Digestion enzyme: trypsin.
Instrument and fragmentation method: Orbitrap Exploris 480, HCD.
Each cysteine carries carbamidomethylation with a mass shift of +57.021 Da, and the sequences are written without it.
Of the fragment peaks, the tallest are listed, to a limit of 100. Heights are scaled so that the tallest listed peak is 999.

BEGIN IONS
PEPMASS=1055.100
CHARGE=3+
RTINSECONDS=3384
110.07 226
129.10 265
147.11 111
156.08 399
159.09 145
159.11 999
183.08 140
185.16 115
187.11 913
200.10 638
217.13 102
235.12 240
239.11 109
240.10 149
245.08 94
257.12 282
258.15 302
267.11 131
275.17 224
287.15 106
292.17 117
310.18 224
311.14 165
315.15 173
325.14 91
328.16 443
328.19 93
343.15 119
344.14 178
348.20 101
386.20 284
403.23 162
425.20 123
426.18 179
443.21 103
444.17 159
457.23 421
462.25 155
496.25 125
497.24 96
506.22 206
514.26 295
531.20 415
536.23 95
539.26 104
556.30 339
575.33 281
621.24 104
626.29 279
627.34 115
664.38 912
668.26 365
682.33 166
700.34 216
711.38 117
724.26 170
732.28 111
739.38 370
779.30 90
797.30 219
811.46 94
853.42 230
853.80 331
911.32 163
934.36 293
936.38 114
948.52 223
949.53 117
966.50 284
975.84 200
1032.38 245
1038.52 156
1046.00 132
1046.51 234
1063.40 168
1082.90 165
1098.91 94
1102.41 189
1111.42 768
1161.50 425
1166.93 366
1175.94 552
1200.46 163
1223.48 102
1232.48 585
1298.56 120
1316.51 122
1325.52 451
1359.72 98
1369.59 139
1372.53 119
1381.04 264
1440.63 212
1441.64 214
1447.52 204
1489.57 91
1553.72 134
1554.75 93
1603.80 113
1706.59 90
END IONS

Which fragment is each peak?
y1 at 156.08 | y3 at 444.17 | y4 at 531.20 | y5 at 668.26 | y6 at 797.30 | y7 at 934.36 | y8 at 1063.40 | y9 at 1200.46 | y11 at 1447.52 | y11++ at 724.26 | y14 at 1706.59 | y14++ at 853.80 | y15++ at 911.32 | y16++ at 975.84 | y17++ at 1032.38 | y18++ at 1082.90 | y19++ at 1111.42 | y20++ at 1175.94 | y21++ at 1232.48 | y22++ at 1325.52 | b2 at 187.11 | b3 at 258.15 | b4 at 386.20 | b5 at 514.26 | b6 at 700.34 | y2-NH3 at 267.11 | y19-H2O++ at 1102.41 | y20-H2O++ at 1166.93 | y21-H2O++ at 1223.48 | y22-H2O++ at 1316.51 | y23-NH3++ at 1381.04 | b5-H2O at 496.25 | b5-NH3 at 497.24 | b6-H2O at 682.33 | a2 at 159.11 | int. AQ at 200.10 | int. ED at 245.08 | int. QQ at 257.12 | int. QW-CO at 287.15 | int. QW at 315.15 | int. AQQ at 328.16 | immonium H at 110.07 | immonium W at 159.09

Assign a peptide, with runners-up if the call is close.
SVAQQWLEGTLEDSGDSCHEHEHSCQH
Est. probability: 99%

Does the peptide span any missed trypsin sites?
No, none.